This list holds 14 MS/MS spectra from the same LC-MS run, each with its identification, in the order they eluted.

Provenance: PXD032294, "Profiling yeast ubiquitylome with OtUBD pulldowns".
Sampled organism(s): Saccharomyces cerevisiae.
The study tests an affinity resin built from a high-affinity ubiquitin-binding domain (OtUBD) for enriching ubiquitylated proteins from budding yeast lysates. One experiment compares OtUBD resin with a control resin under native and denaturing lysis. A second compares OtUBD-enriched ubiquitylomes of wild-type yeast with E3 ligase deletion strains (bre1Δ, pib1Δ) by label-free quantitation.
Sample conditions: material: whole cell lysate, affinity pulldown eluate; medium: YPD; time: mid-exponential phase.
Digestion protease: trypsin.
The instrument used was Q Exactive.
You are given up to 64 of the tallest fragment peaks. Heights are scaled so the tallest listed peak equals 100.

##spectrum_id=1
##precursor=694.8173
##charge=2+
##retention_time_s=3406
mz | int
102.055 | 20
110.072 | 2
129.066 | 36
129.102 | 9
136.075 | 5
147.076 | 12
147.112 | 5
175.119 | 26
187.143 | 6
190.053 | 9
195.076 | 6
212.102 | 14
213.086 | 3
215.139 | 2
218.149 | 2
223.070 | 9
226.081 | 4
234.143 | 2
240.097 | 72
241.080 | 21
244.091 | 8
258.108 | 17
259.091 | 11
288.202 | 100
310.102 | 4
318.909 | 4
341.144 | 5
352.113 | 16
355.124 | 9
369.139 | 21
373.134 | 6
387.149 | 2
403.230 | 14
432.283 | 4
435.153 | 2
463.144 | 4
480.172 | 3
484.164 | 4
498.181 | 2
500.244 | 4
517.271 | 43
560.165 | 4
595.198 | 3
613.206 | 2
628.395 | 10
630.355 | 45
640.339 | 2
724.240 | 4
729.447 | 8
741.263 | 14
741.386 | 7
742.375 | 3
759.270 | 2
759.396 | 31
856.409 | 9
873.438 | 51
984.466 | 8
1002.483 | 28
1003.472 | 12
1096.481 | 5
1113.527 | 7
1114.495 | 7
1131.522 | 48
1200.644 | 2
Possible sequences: {"EQEENEINDIR": "99%"}
Modifications: none; Calculated mass: 1387.6216 Da; Taxon: Saccharomyces cerevisiae
Identified fragments: a1+ 102.055, y1+ 175.119, int. EN-H2O 226.081, b2-H2O+ 240.097, b2-NH3+ 241.080, int. EN 244.091, b2+ 258.108, int. EE 259.091, y2+ 288.202, int. EEN-H2O 355.124, b3-H2O+ 369.139, int. EEN 373.134, b3+ 387.149, y3+ 403.230, b4-H2O+ 498.181, y4-NH3+ 500.244, y4+ 517.271, b5-NH3+ 613.206, y5+ 630.355, b6-H2O+ 741.263, y6-H2O+ 741.386, y6-NH3+ 742.375, b6+ 759.270, y6+ 759.396, y7-NH3+ 856.409, y7+ 873.438, y8-H2O+ 984.466, y8+ 1002.483, y9-NH3+ 1114.495, y9+ 1131.522

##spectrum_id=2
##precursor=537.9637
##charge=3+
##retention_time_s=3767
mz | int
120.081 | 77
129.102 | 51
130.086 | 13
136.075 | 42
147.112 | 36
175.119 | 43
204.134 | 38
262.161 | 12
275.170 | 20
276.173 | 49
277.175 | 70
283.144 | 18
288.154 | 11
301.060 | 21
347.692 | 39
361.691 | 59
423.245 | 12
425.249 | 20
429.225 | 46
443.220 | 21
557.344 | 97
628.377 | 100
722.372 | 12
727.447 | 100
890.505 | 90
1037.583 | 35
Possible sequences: {"HKATHFYVAPTALR": "90%"}
Modifications: none; Calculated mass: 1610.8681 Da; Taxon: Saccharomyces cerevisiae
Identified fragments: imm(F) 120.081, imm(Y) 136.075, y1+ 175.119, b5++ 288.154, b6++ 361.691, b7++ 443.220, y5+ 557.344, y6+ 628.377, b6+ 722.372, y7+ 727.447, y8+ 890.505, y9+ 1037.583

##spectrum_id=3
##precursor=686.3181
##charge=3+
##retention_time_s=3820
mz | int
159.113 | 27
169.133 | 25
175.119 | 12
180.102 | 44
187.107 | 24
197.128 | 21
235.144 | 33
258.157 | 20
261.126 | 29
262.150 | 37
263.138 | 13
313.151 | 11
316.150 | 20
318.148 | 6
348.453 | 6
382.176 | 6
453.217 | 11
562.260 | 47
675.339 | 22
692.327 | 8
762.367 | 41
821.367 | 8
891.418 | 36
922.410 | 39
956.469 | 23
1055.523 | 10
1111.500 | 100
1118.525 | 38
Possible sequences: {"YVSYNPSQPVTENTSNEK": "90%"}
Modifications: none; Calculated mass: 2055.9385 Da; Taxon: Saccharomyces cerevisiae
Identified fragments: a2+ 235.144, b2+ 263.138, y6+ 692.327, y7+ 821.367, y8+ 922.410, y10+ 1118.525

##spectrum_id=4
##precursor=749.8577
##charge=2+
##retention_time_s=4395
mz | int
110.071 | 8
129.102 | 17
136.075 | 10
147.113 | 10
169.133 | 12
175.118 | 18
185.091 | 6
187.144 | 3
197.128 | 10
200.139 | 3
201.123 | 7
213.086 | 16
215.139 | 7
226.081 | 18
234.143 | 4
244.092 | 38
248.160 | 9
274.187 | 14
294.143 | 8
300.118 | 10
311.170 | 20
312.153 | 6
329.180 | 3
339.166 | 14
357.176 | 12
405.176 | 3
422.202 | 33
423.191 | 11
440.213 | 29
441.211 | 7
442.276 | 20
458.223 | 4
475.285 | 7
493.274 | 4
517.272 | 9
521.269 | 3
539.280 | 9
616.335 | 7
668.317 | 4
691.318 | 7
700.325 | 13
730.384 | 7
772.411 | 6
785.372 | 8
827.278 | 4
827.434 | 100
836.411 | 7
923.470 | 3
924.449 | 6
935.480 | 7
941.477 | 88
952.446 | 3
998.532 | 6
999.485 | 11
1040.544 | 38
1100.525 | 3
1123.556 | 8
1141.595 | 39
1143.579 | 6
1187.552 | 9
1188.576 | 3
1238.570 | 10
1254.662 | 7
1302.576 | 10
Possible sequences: {"VPDSTYDM[Oxidation]VGGLTK": "99%"}
Modifications: oxidation on M8; Calculated mass: 1497.7021 Da; Taxon: Saccharomyces cerevisiae
Identified fragments: y1-H2O+ 129.102, imm(Y) 136.075, y1+ 147.113, a2+ 169.133, b2+ 197.128, y2+ 248.160, b3-H2O+ 294.143, b3+ 312.153, y5+ 475.285, y13-CH4SO++ 668.317, y13-H2O++ 691.318, y13++ 700.325, y8-CH4SO+ 772.411, y8+ 836.411, y9-CH4SO+ 935.480, y9+ 999.485, y10+ 1100.525, y11-CH4SO+ 1123.556, y11+ 1187.552, y12+ 1302.576

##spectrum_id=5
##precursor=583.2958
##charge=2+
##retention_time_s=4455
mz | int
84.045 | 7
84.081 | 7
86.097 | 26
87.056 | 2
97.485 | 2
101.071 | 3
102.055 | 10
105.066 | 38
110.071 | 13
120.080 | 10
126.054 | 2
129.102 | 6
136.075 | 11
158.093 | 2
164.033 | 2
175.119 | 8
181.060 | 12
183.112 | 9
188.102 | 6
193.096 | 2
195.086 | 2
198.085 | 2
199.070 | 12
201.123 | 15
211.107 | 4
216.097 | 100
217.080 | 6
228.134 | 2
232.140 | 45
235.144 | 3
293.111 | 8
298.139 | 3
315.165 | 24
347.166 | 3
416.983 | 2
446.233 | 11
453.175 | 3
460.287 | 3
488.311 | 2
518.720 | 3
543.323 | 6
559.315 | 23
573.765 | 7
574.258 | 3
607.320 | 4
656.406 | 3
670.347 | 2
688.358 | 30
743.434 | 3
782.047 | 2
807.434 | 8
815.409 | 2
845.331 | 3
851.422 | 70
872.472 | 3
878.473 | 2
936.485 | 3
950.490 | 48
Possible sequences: {"SQVYEIVDGR": "99%"}
Modifications: none; Calculated mass: 1164.5775 Da; Taxon: Saccharomyces cerevisiae
Identified fragments: imm(E-H2O) 84.045, imm(L/I) 86.097, imm(Q) 101.071, imm(E) 102.055, imm(Y) 136.075, y1-NH3+ 158.093, y1+ 175.119, a2+ 188.102, b2-H2O+ 198.085, b2-NH3+ 199.070, b2+ 216.097, int. QV 228.134, y2+ 232.140, int. YE 293.111, b3-NH3+ 298.139, b3+ 315.165, y3+ 347.166, y4+ 446.233, y5+ 559.315, y6-H2O+ 670.347, y6+ 688.358, y7+ 851.422, y8+ 950.490

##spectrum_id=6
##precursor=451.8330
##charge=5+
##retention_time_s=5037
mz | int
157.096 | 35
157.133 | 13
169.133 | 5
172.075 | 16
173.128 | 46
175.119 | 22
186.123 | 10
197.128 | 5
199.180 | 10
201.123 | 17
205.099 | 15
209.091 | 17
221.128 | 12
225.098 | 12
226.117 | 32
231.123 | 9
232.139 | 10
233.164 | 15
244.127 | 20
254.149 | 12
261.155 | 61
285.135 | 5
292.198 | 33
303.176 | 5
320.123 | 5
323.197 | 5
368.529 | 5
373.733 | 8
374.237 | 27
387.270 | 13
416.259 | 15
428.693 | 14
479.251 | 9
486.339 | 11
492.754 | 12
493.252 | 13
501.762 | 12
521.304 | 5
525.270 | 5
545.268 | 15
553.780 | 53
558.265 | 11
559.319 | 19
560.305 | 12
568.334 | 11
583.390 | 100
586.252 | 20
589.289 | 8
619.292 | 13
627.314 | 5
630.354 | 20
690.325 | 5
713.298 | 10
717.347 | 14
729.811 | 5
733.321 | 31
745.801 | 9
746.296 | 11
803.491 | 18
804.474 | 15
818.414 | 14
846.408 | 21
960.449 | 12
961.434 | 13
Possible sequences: {"FKHFIQGGSFGNREEFINK": "90%"}
Modifications: none; Calculated mass: 2254.1283 Da
Identified fragments: y2-NH3+ 244.127, y2+ 261.155, y3+ 374.237, b9-H2O++ 492.754, b9-NH3++ 493.252, b9++ 501.762, y4+ 521.304, y8++ 525.270, y9-NH3++ 545.268, y9++ 553.780, y10++ 627.314

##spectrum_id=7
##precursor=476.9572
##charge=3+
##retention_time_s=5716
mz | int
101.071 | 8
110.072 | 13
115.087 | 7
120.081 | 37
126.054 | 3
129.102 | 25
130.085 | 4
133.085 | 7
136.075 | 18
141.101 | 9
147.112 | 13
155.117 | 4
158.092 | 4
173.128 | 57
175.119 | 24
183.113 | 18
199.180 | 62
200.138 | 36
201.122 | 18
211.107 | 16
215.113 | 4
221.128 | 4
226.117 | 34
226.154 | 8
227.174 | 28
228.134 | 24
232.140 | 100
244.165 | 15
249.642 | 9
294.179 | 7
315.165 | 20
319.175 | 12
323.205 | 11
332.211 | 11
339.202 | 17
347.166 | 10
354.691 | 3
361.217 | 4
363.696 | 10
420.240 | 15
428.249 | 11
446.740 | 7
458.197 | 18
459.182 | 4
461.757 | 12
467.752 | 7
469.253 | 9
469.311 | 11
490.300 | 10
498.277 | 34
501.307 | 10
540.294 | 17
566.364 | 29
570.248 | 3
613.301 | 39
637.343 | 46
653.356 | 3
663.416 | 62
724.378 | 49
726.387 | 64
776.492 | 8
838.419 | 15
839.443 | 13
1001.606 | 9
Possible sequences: {"SLNLPQLPPPKPK": "99%"}
Modifications: none; Calculated mass: 1427.8500 Da; Taxon: Saccharomyces cerevisiae
Identified fragments: imm(Q) 101.071, y1-H2O+ 129.102, y1-NH3+ 130.085, y1+ 147.112, a2+ 173.128, b2-H2O+ 183.113, b2+ 201.122, y2-H2O+ 226.154, y2+ 244.165, b3+ 315.165, int. PPK 323.205, y6++ 332.211, int. LPQ 339.202, b4+ 428.249, y4+ 469.311, y9++ 501.307, y5+ 566.364, b6+ 653.356, y6+ 663.416, y7+ 776.492, y9+ 1001.606

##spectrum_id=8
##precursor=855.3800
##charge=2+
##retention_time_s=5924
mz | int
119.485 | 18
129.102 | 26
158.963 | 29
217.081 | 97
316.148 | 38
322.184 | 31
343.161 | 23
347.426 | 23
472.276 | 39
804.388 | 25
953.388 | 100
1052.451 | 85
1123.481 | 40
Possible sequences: {"SEVAAEAVC[Methylthio]AM[Oxidation]NPDLK": "90%"}
Modifications: methylthio (MMTS) blocking on C9 and oxidation on M11; Calculated mass: 1708.7470 Da; Taxon: Saccharomyces cerevisiae
Identified fragments: y1-H2O+ 129.102, b2+ 217.081, b3+ 316.148, int. AAEA 343.161, y4+ 472.276, y7+ 804.388, y8+ 953.388, y9+ 1052.451, y10+ 1123.481

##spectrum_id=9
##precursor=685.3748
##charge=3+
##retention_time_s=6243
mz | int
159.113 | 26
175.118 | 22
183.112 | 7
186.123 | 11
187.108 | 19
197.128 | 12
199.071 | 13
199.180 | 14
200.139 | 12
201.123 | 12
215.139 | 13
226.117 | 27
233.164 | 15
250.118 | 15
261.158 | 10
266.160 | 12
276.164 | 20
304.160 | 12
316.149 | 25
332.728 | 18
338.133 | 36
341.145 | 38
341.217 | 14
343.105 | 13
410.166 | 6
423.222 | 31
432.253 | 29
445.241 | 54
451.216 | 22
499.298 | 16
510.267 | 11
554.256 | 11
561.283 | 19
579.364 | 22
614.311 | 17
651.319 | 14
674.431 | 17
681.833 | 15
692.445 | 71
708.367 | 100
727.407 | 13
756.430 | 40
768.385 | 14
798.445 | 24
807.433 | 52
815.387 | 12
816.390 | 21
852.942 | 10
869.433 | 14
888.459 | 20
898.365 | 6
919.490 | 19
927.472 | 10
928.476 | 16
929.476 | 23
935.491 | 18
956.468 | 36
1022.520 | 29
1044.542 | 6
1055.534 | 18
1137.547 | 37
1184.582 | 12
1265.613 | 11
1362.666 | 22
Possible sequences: {"HKLSIIPQDSQVFEGTVR": "99%"}
Modifications: none; Calculated mass: 2053.0956 Da; Taxon: Saccharomyces cerevisiae
Identified fragments: y1+ 175.118, b2+ 266.160, int. PQD 341.145, y4+ 432.253, b5+ 579.364, b6-H2O+ 674.431, y12++ 681.833, b6+ 692.445, y6+ 708.367, y7+ 807.433, y8+ 935.491, y9+ 1022.520, y10+ 1137.547, y11+ 1265.613, y12+ 1362.666

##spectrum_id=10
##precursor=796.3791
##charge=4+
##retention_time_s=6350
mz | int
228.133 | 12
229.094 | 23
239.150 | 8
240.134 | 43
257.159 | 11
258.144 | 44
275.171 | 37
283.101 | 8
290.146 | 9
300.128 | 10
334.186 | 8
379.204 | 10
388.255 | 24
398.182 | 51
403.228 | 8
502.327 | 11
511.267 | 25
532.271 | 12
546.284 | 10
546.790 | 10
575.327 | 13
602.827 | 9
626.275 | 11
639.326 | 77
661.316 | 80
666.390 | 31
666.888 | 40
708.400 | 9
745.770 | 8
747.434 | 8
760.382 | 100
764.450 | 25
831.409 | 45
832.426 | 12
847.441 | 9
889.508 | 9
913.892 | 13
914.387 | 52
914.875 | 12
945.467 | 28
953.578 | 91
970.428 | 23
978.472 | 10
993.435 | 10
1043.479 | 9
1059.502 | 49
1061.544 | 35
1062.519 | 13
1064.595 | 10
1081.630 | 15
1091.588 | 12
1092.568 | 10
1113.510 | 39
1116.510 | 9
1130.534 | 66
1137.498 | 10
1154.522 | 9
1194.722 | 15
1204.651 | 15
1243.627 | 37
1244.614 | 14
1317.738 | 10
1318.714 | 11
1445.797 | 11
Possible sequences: {"EKTLTDEHEADVNNDDIIANNAVEEIDR": "90%"}
Modifications: none; Calculated mass: 3181.4647 Da; Taxon: Saccharomyces cerevisiae
Identified fragments: b4-NH3++ 228.133, int. NN 229.094, b2-H2O+ 240.134, b2+ 258.144, y2+ 290.146, int. ANN 300.128, y3+ 403.228, y4+ 532.271, b11-H2O++ 626.275, y5+ 661.316, y6+ 760.382, y7+ 831.409, b16++ 913.892, y8+ 945.467, b17++ 970.428, y9+ 1059.502, y10-NH3+ 1113.510, y10+ 1130.534, b10-NH3+ 1137.498, b10+ 1154.522, y11+ 1243.627

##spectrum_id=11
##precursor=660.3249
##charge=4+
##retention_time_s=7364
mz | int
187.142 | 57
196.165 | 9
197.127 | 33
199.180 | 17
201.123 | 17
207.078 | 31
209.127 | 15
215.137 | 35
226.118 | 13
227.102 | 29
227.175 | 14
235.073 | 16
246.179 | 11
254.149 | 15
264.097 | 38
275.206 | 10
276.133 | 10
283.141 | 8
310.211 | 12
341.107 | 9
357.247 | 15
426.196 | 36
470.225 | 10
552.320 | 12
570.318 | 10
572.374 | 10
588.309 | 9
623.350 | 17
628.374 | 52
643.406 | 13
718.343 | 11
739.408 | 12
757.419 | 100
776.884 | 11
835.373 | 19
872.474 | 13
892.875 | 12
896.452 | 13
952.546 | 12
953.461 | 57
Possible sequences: {"M[Oxidation]SPEQALLSLHADYIGGDTANYKK": "90%"}
Modifications: oxidation on M1; Calculated mass: 2637.2745 Da; Taxon: Saccharomyces cerevisiae
Identified fragments: a2+ 207.078, b2+ 235.073, y2+ 275.206, y4+ 552.320, y5+ 623.350, y14++ 776.884, y8+ 896.452, y9+ 953.461

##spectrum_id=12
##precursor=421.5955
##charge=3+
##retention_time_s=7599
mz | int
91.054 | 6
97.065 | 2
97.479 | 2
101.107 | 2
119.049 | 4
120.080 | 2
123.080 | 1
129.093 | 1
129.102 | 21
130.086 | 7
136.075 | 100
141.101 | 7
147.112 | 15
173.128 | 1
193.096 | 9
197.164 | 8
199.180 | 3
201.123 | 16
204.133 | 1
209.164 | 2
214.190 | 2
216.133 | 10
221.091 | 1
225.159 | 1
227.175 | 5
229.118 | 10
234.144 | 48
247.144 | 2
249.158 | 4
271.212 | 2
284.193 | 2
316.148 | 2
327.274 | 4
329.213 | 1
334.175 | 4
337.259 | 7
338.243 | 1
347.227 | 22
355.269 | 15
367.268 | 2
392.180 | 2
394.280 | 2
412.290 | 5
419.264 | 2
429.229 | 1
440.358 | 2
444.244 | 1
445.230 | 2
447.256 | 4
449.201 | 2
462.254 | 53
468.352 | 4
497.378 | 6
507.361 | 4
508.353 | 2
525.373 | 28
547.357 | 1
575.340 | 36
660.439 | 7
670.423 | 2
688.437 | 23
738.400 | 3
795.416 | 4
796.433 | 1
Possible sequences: {"KLLLGYLDISK": "99%"}
Modifications: none; Calculated mass: 1261.7646 Da; Taxon: Saccharomyces cerevisiae
Identified fragments: a1+ 101.107, y1-H2O+ 129.102, y1-NH3+ 130.086, imm(Y) 136.075, y1+ 147.112, int. IS-CO 173.128, int. GY-CO 193.096, int. LL-CO 199.180, int. IS 201.123, a2+ 214.190, y2-H2O+ 216.133, int. GY 221.091, b2-NH3+ 225.159, int. LL 227.175, int. LD 229.118, y2+ 234.144, int. LLG 284.193, int. DIS 316.148, a3+ 327.274, y3-H2O+ 329.213, int. LGY 334.175, b3-H2O+ 337.259, b3-NH3+ 338.243, y3+ 347.227, b3+ 355.269, int. YLD 392.180, int. LDIS 429.229, a4+ 440.358, y4-H2O+ 444.244, y4-NH3+ 445.230, int. LLGY 447.256, int. GYLD 449.201, y4+ 462.254, b4+ 468.352, a5+ 497.378, b5-H2O+ 507.361, b5-NH3+ 508.353, b5+ 525.373, y5+ 575.340, a6+ 660.439, b6-H2O+ 670.423, b6+ 688.437, y6+ 738.400, y7+ 795.416

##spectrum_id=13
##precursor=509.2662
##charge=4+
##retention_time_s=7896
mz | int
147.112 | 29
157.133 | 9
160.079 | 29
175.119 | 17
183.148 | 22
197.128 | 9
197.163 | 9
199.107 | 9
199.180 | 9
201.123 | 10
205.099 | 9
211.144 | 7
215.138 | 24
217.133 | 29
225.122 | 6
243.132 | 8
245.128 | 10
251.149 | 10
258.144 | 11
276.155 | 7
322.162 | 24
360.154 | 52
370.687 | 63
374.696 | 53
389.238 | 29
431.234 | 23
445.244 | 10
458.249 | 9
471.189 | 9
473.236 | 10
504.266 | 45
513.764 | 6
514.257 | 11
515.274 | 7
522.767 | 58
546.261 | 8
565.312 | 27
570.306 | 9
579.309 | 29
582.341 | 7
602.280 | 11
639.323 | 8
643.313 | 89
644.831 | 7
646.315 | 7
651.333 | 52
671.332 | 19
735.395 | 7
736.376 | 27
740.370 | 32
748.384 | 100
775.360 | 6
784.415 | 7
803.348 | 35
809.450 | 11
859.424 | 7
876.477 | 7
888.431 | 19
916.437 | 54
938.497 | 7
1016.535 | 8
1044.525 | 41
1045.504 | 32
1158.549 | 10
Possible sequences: {"KLTC[Methylthio]RPGLELEPFDLEK": "99%"}
Modifications: methylthio (MMTS) blocking on C4; Calculated mass: 2033.0326 Da
Identified fragments: y1+ 147.112, y2-H2O+ 258.144, y2+ 276.155, int. PFD 360.154, y6++ 374.696, y3+ 389.238, b8++ 458.249, int. PFDL 473.236, y4+ 504.266, b9-H2O++ 513.764, b9-NH3++ 514.257, b9++ 522.767, b10-H2O++ 570.306, b10++ 579.309, int. PFDLE 602.280, y5+ 651.333, y6+ 748.384, y7-H2O+ 859.424, a9+ 1016.535, b9+ 1044.525

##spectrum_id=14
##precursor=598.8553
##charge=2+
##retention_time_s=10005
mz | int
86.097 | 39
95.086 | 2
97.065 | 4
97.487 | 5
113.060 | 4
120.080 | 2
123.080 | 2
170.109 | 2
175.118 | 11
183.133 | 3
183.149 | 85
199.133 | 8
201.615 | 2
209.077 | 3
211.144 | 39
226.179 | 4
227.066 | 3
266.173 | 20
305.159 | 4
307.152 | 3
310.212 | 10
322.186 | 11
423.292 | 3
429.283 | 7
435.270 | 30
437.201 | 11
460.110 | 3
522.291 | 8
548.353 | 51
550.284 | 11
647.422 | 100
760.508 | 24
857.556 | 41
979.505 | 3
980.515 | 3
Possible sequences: {"[Gln->pyro-Glu]-QDIPIVIIFR": "99%"}
Modifications: cyclisation to pyroglutamate on the N-terminus; Calculated mass: 1195.6965 Da; Taxon: Saccharomyces cerevisiae
Identified fragments: imm(L/I) 86.097, imm(F) 120.080, y1+ 175.118, int. IP-CO 183.149, int. IP 211.144, b2+ 227.066, y2-NH3+ 305.159, int. PIV 310.212, y2+ 322.186, int. IPIV 423.292, y7++ 429.283, y3+ 435.270, b4+ 437.201, a5+ 522.291, y4+ 548.353, b5+ 550.284, y5+ 647.422, y6+ 760.508, y7+ 857.556